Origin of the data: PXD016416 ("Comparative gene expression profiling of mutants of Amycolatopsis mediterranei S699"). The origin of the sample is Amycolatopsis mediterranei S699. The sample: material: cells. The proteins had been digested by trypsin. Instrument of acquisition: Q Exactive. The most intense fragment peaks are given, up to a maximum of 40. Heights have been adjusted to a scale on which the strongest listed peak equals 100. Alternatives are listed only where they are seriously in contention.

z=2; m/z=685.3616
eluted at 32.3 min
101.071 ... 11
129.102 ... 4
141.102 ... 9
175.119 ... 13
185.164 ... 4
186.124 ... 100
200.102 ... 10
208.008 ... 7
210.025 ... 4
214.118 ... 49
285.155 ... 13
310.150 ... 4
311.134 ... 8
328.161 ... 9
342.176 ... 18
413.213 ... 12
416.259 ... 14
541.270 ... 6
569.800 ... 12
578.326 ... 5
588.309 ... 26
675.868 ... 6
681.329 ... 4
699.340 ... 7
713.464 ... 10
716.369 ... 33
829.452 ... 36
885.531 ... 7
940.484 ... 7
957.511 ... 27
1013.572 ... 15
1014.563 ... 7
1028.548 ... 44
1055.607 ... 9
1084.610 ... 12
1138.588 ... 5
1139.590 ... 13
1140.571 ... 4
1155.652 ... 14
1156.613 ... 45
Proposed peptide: [Carbamidomethyl]-GVQAQIQGDQLR (70%)
Observed mass: 1368.709 Da
Matched peaks:
101.071 ... 11 <imm Q>
129.102 ... 4 <?>
141.102 ... 9 <?>
175.119 ... 13 <y1>
185.164 ... 4 <?>
186.124 ... 100 <a2>
200.102 ... 10 <internal QA>
208.008 ... 7 <?>
210.025 ... 4 <?>
214.118 ... 49 <b2>
285.155 ... 13 <?>
310.150 ... 4 <?>
311.134 ... 8 <?>
328.161 ... 9 <internal QAQ>
342.176 ... 18 <b3>
413.213 ... 12 <b4>
416.259 ... 14 <y3>
541.270 ... 6 <b5>
569.800 ... 12 <y10-H2O++>
578.326 ... 5 <?>
588.309 ... 26 <y5>
675.868 ... 6 <?>
681.329 ... 4 <?>
699.340 ... 7 <y6-NH3>
713.464 ... 10 <?>
716.369 ... 33 <y6>
829.452 ... 36 <y7>
885.531 ... 7 <?>
940.484 ... 7 <y8-NH3>
957.511 ... 27 <y8>
1013.572 ... 15 <?>
1014.563 ... 7 <?>
1028.548 ... 44 <y9>
1055.607 ... 9 <?>
1084.610 ... 12 <?>
1138.588 ... 5 <y10-H2O>
1139.590 ... 13 <?>
1140.571 ... 4 <?>
1155.652 ... 14 <?>
1156.613 ... 45 <y10>